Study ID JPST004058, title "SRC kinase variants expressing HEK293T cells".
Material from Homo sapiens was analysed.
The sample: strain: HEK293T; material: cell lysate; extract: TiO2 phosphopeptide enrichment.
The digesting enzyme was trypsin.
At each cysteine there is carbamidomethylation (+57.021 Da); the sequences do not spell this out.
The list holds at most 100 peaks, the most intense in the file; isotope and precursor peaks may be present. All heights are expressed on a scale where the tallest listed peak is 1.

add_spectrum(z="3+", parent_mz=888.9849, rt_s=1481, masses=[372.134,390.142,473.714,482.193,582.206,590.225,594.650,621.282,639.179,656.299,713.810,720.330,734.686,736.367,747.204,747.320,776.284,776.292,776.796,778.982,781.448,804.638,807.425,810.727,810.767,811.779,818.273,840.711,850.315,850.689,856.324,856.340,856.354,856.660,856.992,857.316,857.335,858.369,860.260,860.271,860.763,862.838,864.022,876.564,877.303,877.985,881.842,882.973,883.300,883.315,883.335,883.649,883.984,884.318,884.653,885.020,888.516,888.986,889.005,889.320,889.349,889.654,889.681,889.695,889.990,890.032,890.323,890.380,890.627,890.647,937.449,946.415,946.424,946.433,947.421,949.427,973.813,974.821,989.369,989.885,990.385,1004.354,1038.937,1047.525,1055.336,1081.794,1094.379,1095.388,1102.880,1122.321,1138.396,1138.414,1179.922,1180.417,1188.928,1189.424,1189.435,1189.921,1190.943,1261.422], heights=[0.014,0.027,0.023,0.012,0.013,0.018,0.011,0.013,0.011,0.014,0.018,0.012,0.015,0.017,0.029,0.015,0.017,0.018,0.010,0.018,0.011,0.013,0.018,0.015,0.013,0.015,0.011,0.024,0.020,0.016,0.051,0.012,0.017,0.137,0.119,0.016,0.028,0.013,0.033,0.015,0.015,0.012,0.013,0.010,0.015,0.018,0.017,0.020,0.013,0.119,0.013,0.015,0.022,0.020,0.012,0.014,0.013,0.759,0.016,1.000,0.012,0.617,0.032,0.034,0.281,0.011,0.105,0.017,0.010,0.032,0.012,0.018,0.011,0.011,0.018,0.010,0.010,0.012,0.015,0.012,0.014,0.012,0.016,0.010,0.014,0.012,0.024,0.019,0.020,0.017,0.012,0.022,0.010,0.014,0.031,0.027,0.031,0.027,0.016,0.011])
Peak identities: {"372.134": "b(3)-H2O+", "390.142": "b(3)+", "473.714": "y(8)++", "590.225": "b(5)+", "656.299": "y(11)++", "713.810": "y(12)++", "720.330": "y(6)+", "776.284": "b(7)+", "810.727": "b(13)++", "856.324": "prec-H3PO4+++", "856.660": "prec-H3PO4+++ iso1", "856.992": "prec-H3PO4+++ iso2", "860.271": "b(14)++", "882.973": "prec-H2O+++", "883.300": "prec-H2O+++ iso1", "883.315": "prec-NH3+++", "883.649": "prec-NH3+++ iso1", "883.984": "prec-NH3+++ iso2", "884.318": "prec-NH3+++ iso3", "888.986": "prec+++", "889.320": "prec+++ iso1", "889.654": "prec+++ iso2", "889.990": "prec+++ iso3", "946.415": "y(8)+", "947.421": "y(8)+ iso1", "989.369": "y(17)-H3PO4++", "1094.379": "y(18)-NH3++", "1102.880": "y(18)++", "1138.396": "y(19)++", "1179.922": "y(20)-H2O++", "1180.417": "y(20)-H2O++ iso1", "1188.928": "y(20)++", "1189.424": "y(20)++ iso1", "1189.435": "y(20)++ iso1", "1189.921": "y(20)++ iso2"}
Peptide: CQTAEADS(ph)ES(ph)DHEVPEPESEMK (almost certain, 99%)
Mods: phosphorylation on S8 and phosphorylation on S10
Calculated mass: 2663.9282 Da
Share of listed intensity explained: 77%
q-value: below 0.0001
From protein: Condensin complex subunit 3 (NCAPG, Q9BPX3)
Location: 966-987
Taxon: Homo sapiens
Observed mass: 2663.933 Da
Order not shown by the fragments: C1-Q2, A6-D7, S8-S10, H12-E13, P15-E16, P17-K22